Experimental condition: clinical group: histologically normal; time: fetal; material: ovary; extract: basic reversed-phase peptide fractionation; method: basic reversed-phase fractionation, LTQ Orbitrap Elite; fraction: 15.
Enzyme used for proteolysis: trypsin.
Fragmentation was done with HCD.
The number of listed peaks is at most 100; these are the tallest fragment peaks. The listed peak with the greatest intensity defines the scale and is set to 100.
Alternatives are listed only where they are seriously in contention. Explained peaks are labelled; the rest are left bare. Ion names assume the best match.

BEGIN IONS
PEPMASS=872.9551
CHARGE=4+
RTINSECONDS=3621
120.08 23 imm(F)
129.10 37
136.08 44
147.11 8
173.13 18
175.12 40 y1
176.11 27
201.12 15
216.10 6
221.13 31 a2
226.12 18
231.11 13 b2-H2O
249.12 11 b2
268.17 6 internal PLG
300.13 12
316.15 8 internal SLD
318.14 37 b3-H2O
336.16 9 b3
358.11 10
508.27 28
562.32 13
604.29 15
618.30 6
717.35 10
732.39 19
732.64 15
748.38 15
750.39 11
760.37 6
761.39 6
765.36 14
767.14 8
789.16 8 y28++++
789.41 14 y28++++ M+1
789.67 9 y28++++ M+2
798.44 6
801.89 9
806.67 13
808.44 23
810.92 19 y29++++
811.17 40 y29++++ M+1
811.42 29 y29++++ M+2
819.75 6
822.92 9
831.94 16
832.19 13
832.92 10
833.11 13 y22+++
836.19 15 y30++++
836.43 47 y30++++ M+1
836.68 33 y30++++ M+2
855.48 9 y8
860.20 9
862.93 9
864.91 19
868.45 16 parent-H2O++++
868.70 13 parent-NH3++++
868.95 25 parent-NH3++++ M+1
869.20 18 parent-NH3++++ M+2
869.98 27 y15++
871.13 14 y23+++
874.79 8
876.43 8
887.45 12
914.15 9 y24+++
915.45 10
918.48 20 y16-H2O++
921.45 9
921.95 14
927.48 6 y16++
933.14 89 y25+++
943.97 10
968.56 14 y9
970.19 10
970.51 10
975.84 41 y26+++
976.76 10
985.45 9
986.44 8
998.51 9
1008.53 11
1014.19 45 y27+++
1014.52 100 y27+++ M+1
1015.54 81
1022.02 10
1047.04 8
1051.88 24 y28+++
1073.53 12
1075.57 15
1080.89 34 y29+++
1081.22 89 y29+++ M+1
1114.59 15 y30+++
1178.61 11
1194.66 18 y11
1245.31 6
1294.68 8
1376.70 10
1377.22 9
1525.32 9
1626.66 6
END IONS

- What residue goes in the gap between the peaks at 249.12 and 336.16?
  Difference 87.04, in line with serine (S) (residue mass 87.03).

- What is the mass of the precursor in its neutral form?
  3487.791 Da. Working: subtract the proton mass 1.00728 from the m/z, then multiply by 4.

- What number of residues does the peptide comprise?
  Its length is 31 residues.

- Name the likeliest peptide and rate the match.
  FTSLDKGENGTLSREDFQRIPELAINPLGDR [90%]